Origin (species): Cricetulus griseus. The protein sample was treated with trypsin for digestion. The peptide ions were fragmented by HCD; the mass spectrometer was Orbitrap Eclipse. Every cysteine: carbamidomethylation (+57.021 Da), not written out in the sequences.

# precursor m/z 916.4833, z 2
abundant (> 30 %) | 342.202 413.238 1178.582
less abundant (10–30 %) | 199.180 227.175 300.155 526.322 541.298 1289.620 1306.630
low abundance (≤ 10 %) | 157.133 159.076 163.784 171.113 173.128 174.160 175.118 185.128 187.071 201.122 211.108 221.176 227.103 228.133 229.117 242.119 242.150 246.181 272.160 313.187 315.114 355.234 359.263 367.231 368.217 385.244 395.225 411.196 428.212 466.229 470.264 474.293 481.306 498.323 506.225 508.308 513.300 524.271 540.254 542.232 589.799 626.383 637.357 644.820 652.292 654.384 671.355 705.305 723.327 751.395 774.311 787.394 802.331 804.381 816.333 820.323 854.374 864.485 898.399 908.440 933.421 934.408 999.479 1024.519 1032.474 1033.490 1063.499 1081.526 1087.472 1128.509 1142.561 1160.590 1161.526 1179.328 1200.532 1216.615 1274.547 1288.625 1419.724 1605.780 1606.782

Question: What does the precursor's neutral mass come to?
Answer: Multiplying (m/z − 1.00728) by 2 gives a neutral mass of 1830.952 Da.

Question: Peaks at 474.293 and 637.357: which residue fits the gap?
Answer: The spacing of 163.064 matches tyrosine (Y), whose residue mass is 163.063.

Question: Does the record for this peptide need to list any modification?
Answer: No, there is none to report.

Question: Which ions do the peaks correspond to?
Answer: y2 +VK (246.18); y3 +L (359.26); y4 +D (474.29); y5 +Y (637.36); y6 +N (751.40); y7 +I (864.49); y8 +C (1024.52); y9 +G (1081.53); y10 +P (1178.58); y10++ (589.80); y11 +Q (1306.63); y12 +I (1419.72); y14 +DA (1605.78); b2 +LI (227.18); b3 +D (342.20); b4 +A (413.24); b5 +I (526.32); b6 +Q (654.38); y10-H2O (1160.59); y11-H2O (1288.63); y11-NH3 (1289.62); y11-H2O++ (644.82); b4-H2O (395.23); b5-H2O (508.31); a2 (199.18); a4 (385.24); a6 (626.38); internal AI-CO (157.13); internal DA-CO (159.08); internal AI (185.13); internal DA (187.07); internal ID-CO (201.12); internal IN (228.13); internal ID (229.12); internal IQ (242.15); internal IDA (300.16); internal AIQ (313.19); internal PGC (315.11); internal DAIQ (428.21); internal INYD (506.23); internal PGCINY (705.31); y14 13C (1606.78)

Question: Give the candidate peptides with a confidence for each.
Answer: LIDAIQPGCINYDLVK
Match confidence: 0.99